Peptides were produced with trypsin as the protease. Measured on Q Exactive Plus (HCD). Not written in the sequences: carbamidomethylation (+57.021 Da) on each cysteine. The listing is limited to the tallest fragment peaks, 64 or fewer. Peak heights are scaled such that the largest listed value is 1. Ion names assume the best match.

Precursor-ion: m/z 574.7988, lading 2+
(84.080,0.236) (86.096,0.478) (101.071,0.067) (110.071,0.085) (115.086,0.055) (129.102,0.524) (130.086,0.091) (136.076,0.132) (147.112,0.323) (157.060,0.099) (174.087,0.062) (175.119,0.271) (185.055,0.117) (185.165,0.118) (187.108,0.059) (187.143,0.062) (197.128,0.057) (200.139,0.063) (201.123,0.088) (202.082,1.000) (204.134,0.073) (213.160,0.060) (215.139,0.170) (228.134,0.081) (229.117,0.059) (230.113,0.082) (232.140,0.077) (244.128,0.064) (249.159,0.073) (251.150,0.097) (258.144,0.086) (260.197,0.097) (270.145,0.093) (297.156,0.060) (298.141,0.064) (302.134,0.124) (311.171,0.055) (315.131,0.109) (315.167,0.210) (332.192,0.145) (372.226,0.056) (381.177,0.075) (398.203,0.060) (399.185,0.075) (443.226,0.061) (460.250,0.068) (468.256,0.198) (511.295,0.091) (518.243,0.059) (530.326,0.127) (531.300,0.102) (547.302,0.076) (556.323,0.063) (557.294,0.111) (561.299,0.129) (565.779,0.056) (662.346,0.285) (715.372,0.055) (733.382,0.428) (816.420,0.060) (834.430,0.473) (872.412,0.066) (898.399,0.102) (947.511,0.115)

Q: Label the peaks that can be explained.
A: {"imm. K-NH3": 84.08, "imm. L/I": 86.10, "imm. Q": 101.07, "y1-H2O": 129.10, "y1-NH3": 130.09, "y1": 147.11, "a2": 174.09, "b2-NH3": 185.06, "internal LT-CO": 187.14, "internal LT-H2O": 197.13, "internal NL-CO": 200.14, "b2": 202.08, "internal LT": 215.14, "internal NL": 228.13, "internal TQ": 230.11, "y2-NH3": 258.14, "b3-H2O": 297.16, "b3-NH3": 298.14, "b3": 315.17, "y3": 332.19, "b4-H2O": 398.20, "b4-NH3": 399.19, "y4-NH3": 443.23, "y4": 460.25, "y5": 561.30, "y6": 662.35, "y7-H2O": 715.37, "y7": 733.38, "y8-H2O": 816.42, "y8": 834.43, "y9": 947.51}

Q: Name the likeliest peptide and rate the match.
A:
1. SNLTATTQGQK, 99%